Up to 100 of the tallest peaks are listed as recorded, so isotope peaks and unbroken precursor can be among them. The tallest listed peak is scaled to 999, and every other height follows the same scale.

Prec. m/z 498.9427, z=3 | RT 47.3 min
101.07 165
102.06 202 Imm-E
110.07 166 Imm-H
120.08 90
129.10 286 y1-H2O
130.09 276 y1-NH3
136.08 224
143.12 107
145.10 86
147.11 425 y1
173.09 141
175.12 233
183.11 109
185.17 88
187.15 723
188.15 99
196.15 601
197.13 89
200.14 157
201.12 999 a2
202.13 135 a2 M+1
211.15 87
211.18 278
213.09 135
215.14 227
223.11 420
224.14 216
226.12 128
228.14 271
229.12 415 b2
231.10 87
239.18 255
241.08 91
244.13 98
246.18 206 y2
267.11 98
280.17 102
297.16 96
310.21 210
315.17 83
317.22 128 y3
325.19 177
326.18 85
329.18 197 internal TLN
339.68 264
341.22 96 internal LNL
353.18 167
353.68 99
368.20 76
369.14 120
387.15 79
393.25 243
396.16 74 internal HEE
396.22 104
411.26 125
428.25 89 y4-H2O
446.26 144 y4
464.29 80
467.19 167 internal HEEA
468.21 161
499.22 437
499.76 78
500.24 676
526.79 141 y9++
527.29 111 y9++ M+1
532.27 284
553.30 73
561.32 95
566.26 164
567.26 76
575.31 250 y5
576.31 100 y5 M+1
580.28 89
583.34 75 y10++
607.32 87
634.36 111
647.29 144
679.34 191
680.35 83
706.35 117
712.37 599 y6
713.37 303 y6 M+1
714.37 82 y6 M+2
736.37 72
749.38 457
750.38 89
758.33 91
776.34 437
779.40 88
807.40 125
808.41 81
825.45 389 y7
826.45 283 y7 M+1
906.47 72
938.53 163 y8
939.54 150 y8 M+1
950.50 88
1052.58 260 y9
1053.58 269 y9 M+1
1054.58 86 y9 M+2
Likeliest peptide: VETLNLLHEEAVK
ID confidence: high
Elemental formula: C66H111N17O22
Monoisotopic mass: 1493.8090 Da
Explained intensity: 38%
Bond coverage: 11 of 12
Protein match: Alpha-2-macroglobulin (LOC113922167, A0A6J2D0A8)
Protein's organism: Zalophus californianus
Order not shown by the fragments: V1-E2

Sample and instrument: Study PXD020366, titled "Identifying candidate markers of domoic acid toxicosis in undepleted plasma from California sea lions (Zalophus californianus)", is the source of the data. Sample source (organism): Zalophus californianus. The sample: material: plasma, undepleted. Digestion enzyme: trypsin. The instrument used was Orbitrap Fusion Lumos.